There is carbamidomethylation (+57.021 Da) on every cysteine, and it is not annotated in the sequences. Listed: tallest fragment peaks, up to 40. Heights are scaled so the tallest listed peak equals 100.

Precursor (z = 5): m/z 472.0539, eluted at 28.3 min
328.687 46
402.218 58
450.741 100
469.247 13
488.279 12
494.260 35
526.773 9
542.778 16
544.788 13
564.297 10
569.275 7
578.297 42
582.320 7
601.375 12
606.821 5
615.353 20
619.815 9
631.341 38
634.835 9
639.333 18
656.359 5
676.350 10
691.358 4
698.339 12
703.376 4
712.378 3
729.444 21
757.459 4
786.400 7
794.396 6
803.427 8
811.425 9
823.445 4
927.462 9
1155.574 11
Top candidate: LDSQKHIDFALTSPFGGGRPGR, 0.90
Formula: C104H162N32O31; Mass error: +10.5 ppm; Bond coverage: 8 of 21; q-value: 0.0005; Species: Arabidopsis thaliana; Observed mass: 2355.233 Da; Order not fixed by the main ion series: L1-D8, G16-R22
Peak assignments:
328.687 46 y(7)++
402.218 58 y(8)++
450.741 100 y(9)++
469.247 13 b(8)++
488.279 12 ?
494.260 35 y(10)++
526.773 9 ?
542.778 16 b(9)++
544.788 13 y(11)++
564.297 10 ?
569.275 7 ?
578.297 42 b(10)++
582.320 7 y(6)-NH3
601.375 12 ?
606.821 5 ?
615.353 20 ?
619.815 9 ?
631.341 38 ?
634.835 9 b(11)++
639.333 18 y(7)-NH3
656.359 5 y(7)
676.350 10 b(12)-H2O++
691.358 4 b(6)-H2O
698.339 12 ?
703.376 4 ?
712.378 3 ?
729.444 21 ?
757.459 4 ?
786.400 7 y(8)-NH3
794.396 6 ?
803.427 8 y(8)
811.425 9 ?
823.445 4 ?
927.462 9 b(18)-H2O++
1155.574 11 b(10)

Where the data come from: Species: Arabidopsis thaliana. In vivo substrate trapping of the chloroplast chaperone CLPC1 in Arabidopsis thaliana. Rosette leaf extracts from plants expressing STREPII-tagged CLPC1 wild type or a Walker B trap mutant were affinity purified and analysed by gel-slice LC-MS/MS to find enriched interactors. Sample conditions: material: rosette leaf, StrepTactin affinity eluate. Digestion of the proteins employed trypsin. Acquisition was done on Q Exactive.